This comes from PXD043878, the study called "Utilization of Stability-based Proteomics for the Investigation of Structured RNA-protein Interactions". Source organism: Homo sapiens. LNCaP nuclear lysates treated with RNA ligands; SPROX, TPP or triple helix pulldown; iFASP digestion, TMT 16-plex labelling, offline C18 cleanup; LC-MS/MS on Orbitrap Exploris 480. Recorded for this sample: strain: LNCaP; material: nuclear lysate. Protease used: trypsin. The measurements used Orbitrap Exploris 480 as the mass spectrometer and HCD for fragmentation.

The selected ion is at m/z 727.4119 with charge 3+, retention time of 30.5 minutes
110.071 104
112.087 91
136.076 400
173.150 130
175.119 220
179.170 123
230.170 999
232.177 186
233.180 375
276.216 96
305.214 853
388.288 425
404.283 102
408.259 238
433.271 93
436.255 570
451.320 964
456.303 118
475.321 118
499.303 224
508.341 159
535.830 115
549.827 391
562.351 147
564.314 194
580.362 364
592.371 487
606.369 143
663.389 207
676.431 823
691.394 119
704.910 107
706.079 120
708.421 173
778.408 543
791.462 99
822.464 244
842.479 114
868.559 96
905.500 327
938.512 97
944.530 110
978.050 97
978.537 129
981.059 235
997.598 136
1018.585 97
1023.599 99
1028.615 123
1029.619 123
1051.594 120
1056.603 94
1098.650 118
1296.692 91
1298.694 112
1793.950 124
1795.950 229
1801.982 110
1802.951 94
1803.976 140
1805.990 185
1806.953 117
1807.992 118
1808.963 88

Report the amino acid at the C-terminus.
Lysine, written K.

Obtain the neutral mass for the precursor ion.
Take the m/z, subtract 1.00728, multiply what remains by 3, and you get 2179.214 Da.

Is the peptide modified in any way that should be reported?
Yes, the peptide bears a TMTpro tag on the N-terminus, a TMTpro tag on K2, oxidation on M6 and a TMTpro tag on K10.

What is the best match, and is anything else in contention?
#1 [+304.2071]-MK[+304.2071]ETIM[+15.9949]NQEK[+304.2071]: 99%

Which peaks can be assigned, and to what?
y1+: 451.320
y2+: 580.362
y3+: 708.421
y4+: 822.464
b1+: 436.255
b2+: 868.559
b3+: 997.598
b3++: 499.303
b4+: 1098.650
b4++: 549.827
b5++: 606.369
y2-H2O+: 562.351
y3-NH3+: 691.394
y5-CH4SO+: 905.500
y6-CH4SO+: 1018.585
a1+: 408.259
precursor-CH4SO+++: 706.079
tag ion: 305.214

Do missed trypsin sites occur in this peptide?
Yes: after K2 (1 in all).

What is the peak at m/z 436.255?
At m/z 436.255: b1+, corresponding to the first residue (M), charge 1+.